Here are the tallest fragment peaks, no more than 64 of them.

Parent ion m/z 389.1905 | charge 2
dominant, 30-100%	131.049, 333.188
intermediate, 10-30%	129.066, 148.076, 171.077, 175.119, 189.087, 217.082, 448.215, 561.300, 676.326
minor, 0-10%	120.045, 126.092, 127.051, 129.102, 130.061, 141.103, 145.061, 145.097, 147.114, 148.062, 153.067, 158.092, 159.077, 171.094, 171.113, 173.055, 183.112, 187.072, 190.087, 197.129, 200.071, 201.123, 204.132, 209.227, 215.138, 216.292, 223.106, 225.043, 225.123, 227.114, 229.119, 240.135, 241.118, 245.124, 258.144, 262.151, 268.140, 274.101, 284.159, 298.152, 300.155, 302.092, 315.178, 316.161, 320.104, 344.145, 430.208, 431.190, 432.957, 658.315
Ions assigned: 175.119: y1, 262.151: y2, 333.188: y3, 448.215: y4, 561.300: y5, 676.326: y6, 217.082: b2, 158.092: y1-NH3, 245.124: y2-NH3, 315.178: y3-H2O, 316.161: y3-NH3, 430.208: y4-H2O, 431.190: y4-NH3, 658.315: y6-H2O, 189.087: a2, 159.077: int(AS), 187.072: int(DA), 201.123: int(DL-CO), 229.119: int(DL), 274.101: int(DAS), 300.155: int(LDA), 344.145: int(DLD)
Proposed peptide: TDLDASR, 99%
Formula: C30H52N10O14
Theoretical neutral mass: 776.3664 Da
Share of listed intensity explained: 47%
Backbone bonds with an ion: 6 of 6
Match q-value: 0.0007
Measured neutral mass: 776.366 Da
Specificity: one end was not made by the enzyme
Order not fixed by the main ion series: none

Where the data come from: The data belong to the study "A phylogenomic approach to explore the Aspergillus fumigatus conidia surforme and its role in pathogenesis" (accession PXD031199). Sample conditions: material: conidial surface peptides (trypsin shaving); medium: potato dextrose agar. enzyme=trypsin. Acquisition was done on Q Exactive HF.